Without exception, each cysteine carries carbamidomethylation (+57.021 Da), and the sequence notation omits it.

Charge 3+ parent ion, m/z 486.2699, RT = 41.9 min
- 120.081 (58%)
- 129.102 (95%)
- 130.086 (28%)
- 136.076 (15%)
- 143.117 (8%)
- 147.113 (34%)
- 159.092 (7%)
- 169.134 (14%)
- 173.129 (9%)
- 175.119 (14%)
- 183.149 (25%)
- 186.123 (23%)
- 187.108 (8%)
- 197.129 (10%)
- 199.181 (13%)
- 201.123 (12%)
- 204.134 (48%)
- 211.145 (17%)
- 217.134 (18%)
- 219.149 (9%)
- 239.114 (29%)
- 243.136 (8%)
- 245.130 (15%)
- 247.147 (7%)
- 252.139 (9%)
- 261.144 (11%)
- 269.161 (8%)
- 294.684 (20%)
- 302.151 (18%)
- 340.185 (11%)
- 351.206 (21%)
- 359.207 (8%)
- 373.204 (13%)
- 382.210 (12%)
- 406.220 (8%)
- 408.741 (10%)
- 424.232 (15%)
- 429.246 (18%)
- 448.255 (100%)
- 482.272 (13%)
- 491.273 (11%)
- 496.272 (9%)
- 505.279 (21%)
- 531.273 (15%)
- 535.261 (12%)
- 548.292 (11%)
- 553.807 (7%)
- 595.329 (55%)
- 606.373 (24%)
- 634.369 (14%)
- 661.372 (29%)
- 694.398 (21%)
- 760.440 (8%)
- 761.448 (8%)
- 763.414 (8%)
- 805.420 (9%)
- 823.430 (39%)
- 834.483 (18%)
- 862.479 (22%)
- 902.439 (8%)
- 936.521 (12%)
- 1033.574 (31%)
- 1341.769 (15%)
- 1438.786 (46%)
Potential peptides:
1. HTGKPLEVFPFGK | 99%
Elemental formula: C70H105N17O17; Error: +0.3 ppm; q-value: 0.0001; Organism: Homo sapiens; Precursor neutral mass: 1455.788 Da
Fragment matches: 448.255 y4 | 129.102 y1-H2O | 120.081 F immonium | 595.329 y5 | 204.134 y2 | 823.430 y7 | 147.113 y1 | 1033.574 y9 | 239.114 b2 | 130.086 y1-NH3 | 183.149 internal PL-CO | 606.373 a6 | 186.123 y2-H2O | 862.479 b8 | 694.398 y6 | 351.206 y3 | 505.279 b9++ | 217.134 internal FP-CO | 834.483 a8 | 302.151 internal PFG | 211.145 internal PL | 245.130 internal FP | 424.232 b4 | 634.369 b6 | 373.204 b7-H2O++ | 936.521 y8 | 382.210 b7++ | 340.185 internal PLE | 261.144 b5++ | 496.272 b9-H2O++ | 252.139 b5-H2O++ | 805.420 y7-H2O | 187.108 y2-NH3 | 763.414 b7 | 406.220 b4-H2O | 243.136 internal LE | 553.807 b10++

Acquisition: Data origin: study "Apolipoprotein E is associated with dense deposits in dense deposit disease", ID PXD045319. This one is from Homo sapiens. Sample details: material: laser-microdissected glomeruli (FFPE kidney biopsy). Cleavage enzyme: trypsin.